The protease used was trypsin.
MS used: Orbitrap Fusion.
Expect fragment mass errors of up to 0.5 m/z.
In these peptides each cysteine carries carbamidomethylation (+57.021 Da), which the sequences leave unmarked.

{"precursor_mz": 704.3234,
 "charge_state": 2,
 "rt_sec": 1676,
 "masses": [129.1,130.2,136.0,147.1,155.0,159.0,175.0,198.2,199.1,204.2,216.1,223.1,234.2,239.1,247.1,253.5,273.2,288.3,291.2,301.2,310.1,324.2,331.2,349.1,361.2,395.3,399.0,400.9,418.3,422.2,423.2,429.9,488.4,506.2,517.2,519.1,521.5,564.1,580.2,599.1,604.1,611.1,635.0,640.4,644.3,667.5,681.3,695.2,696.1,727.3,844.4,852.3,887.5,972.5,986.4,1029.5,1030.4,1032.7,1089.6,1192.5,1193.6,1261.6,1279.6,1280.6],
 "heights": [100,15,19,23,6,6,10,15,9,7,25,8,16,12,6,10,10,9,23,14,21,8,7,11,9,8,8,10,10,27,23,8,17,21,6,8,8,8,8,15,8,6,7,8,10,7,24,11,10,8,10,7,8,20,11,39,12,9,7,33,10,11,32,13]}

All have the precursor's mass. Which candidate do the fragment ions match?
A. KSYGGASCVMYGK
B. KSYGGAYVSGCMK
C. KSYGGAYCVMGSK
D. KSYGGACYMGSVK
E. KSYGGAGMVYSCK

C (KSYGGAYCVMGSK). Totals of matched b and y ions: 13 for A, 13 for B, 18 for C, 13 for D and 11 for E.

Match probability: 99%
Peak annotations: 129.1: y(1)-H2O; 136.0: imm(Y); 147.1: y(1); 198.2: b(2)-H2O; 216.1: b(2); 234.2: y(2); 273.2: y(3)-H2O; 291.2: y(3); 361.2: b(3)-H2O; 418.3: b(4)-H2O; 422.2: y(4); 521.5: y(5); 640.4: y(12)^2; 681.3: y(6); 695.2: precursor-H2O^2; 727.3: b(7); 844.4: y(7); 887.5: b(8); 972.5: y(9); 986.4: b(9); 1029.5: y(10); 1030.4: y(10) M+1; 1089.6: a(10); 1192.5: y(11); 1193.6: y(11) M+1; 1261.6: b(12); 1279.6: y(12); 1280.6: y(12) M+1